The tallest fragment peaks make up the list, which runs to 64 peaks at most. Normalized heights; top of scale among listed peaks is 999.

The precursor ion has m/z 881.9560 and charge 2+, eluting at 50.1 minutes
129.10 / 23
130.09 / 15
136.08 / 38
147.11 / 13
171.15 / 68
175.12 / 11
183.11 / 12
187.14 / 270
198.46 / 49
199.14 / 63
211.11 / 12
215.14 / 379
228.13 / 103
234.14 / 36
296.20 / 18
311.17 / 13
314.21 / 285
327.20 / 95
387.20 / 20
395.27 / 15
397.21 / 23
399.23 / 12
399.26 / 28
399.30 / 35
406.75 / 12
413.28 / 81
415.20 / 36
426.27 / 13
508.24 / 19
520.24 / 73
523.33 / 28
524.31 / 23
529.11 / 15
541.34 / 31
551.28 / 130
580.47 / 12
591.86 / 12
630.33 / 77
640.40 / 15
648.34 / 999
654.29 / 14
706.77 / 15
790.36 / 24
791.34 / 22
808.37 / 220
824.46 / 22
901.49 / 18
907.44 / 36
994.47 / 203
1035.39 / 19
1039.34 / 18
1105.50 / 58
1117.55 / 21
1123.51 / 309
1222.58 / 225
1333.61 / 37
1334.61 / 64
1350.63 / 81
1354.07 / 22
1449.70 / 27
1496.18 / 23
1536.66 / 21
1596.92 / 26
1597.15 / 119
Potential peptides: {"TIVVQVESVC[Carbamidomethyl]PPGYSK": 0.99}
Mods: carbamidomethylation on C10
Monoisotopic mass: 1761.8971 Da
Mass error: +0.2 ppm
Intensity explained: 85%
Precursor neutral mass: 1761.897 Da
Peak labels:
129.10: y1-18
130.09: y1-17
136.08: immonium Y
147.11: y1
171.15: int. VV-28
187.14: a2
199.14: int. VV
215.14: b2
228.13: int. VQ
234.14: y2
296.20: b3-18
314.21: b3
327.20: int. VVQ
395.27: b4-18
397.21: y3
413.28: b4
415.20: int. PPGY
426.27: int. VVQV
523.33: b5-18
524.31: b5-17
541.34: b5
551.28: y5
630.33: y6-18
640.40: b6
648.34: y6
790.36: y7-18
791.34: y7-17
808.37: y7
907.44: y8
994.47: y9
1105.50: y10-18
1123.51: y10
1222.58: y11
1333.61: y12-17
1350.63: y12
1449.70: y13

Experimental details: Organism: Schistosoma mansoni. Conditions of this sample: material: esophageal fragment; time: adult, 45 days after mouse infection. For digestion, trypsin was used.